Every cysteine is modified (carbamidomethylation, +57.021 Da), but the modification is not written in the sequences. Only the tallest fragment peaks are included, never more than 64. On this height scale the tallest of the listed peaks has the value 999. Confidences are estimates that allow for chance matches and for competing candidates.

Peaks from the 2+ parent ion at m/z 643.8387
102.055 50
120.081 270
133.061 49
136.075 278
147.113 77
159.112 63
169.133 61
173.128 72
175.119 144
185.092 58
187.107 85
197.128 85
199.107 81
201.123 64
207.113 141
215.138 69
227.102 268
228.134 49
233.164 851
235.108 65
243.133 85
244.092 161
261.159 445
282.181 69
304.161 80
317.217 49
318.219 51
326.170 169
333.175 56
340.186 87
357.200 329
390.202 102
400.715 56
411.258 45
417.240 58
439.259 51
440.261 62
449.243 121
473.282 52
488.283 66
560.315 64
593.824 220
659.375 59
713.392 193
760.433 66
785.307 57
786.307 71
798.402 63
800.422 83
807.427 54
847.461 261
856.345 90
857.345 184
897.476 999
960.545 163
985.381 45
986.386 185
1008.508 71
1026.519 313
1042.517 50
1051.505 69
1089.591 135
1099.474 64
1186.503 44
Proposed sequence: FIEPSPQAIER
Posterior probability: 0.99
Modified residues: none; Molecular formula: C58H91N15O18; Theoretical neutral mass: 1285.6667 Da; Precursor error: -3.0 ppm; Bond coverage: 7 of 10; Measured neutral mass: 1285.663 Da; Order taken from the database: F1-I2, P6-Q7, A8-I9
Assignments:
102.055 50 Imm-E
120.081 270 Imm-F
133.061 49 unknown
136.075 278 unknown
147.113 77 unknown
159.112 63 unknown
169.133 61 unknown
173.128 72 unknown
175.119 144 y1
185.092 58 internal PS
187.107 85 unknown
197.128 85 unknown
199.107 81 internal EP-CO
201.123 64 unknown
207.113 141 unknown
215.138 69 internal IE-CO
227.102 268 internal EP
228.134 49 unknown
233.164 851 a2
235.108 65 unknown
243.133 85 internal IE
244.092 161 unknown
261.159 445 b2
282.181 69 unknown
304.161 80 y2
317.217 49 unknown
318.219 51 unknown
326.170 169 unknown
333.175 56 unknown
340.186 87 internal IEP
357.200 329 y6++
390.202 102 b3
400.715 56 y7++
411.258 45 unknown
417.240 58 unknown
439.259 51 unknown
440.261 62 unknown
449.243 121 y8++
473.282 52 unknown
488.283 66 y4
560.315 64 unknown
593.824 220 unknown
659.375 59 unknown
713.392 193 y6
760.433 66 unknown
785.307 57 unknown
786.307 71 unknown
798.402 63 unknown
800.422 83 y7
807.427 54 unknown
847.461 261 unknown
856.345 90 unknown
857.345 184 unknown
897.476 999 y8
960.545 163 unknown
985.381 45 unknown
986.386 185 unknown
1008.508 71 y9-H2O
1026.519 313 y9
1042.517 50 unknown
1051.505 69 unknown
1089.591 135 unknown
1099.474 64 unknown
1186.503 44 unknown

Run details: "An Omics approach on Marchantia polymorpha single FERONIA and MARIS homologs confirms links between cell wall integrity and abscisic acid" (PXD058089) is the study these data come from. This sample is of Marchantia polymorpha origin. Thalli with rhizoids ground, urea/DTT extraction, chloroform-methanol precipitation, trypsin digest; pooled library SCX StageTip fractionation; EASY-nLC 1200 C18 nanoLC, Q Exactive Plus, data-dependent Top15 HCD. Proteins were cut into peptides with trypsin. Peptides were fragmented with HCD and the spectra were recorded on Q Exactive Plus.